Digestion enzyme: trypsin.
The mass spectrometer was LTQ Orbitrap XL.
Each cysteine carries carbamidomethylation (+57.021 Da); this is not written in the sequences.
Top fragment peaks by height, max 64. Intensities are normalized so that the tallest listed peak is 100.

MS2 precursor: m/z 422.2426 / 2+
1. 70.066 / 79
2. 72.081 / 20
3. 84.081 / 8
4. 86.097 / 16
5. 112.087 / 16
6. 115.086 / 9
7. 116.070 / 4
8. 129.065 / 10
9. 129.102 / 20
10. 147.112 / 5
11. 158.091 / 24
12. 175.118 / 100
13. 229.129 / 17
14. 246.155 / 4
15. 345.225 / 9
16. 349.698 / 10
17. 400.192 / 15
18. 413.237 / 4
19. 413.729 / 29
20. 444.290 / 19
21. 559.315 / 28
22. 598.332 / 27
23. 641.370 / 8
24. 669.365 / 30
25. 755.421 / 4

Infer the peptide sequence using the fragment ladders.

A neutral mass of 842.471 Da follows from the precursor at m/z 422.2426 with charge 2+.

y ladder (C-terminus first), start = water + proton (19.018):
y1 175.118: +156.100 = R
y2 246.155: +71.037 = A
y3 345.225: +99.070 = V
y4 444.290: +99.065 = V
y5 559.315: +115.025 = D
End of the y ladder to MH+: 284.16 = possibly Q + R (order not shown)

Starting from a proton (1.007), the b series reads from the N-terminus:
b? 129.065: +128.058 = possibly Q, or A + G (order not shown)
b? 400.192: +271.127 = possibly D + R (order not shown)
b? 598.332: +198.140 = a gap consistent with V + V
b? 669.365: +71.033 = A
The last b ion falls 156.10 short of MH+ minus water, which corresponds to R

Across the two ladders, b 129.065 to the complement of y 559.315: 156.11 = R

That gives <gap 128.058>RDVVAR; these steps do not settle the rest.

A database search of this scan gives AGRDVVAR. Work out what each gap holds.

128.058 = AG (calculated 128.059)
Whole peptide: calculated 842.472 Da, measured 842.471.

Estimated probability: 0.99
Identified fragments: 175.12 (y1), 669.37 (b7), 413.73 (parent-NH3++), 559.32 (y5), 598.33 (b6), 158.09 (y1-NH3), 72.08 (V immonium), 444.29 (y4), 229.13 (y2-NH3), 112.09 (R-NH3 immonium), 400.19 (b4), 349.70 (y6-NH3++), 129.07 (b2), 345.23 (y3), 641.37 (a7), 246.16 (y2), 413.24 (parent-H2O++)